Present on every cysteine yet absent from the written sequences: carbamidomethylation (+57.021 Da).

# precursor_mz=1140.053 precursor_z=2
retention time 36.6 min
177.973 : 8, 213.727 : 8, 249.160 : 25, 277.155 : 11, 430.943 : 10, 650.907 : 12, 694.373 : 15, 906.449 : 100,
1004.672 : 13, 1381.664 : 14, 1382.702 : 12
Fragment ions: 906.449 = y(7), 249.160 = a(2), 694.373 = y(5), 1381.664 = y(11), 277.155 = b(2)
ID: YLLNCSFFQSLPDYWGLR
Assignment confidence: uncertain

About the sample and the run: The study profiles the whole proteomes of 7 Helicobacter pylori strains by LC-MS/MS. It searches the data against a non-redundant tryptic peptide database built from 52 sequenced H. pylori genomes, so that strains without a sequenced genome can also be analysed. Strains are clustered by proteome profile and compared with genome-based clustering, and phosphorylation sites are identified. Experimental condition: organism: Helicobacter pylori. The peptides result from digestion with trypsin.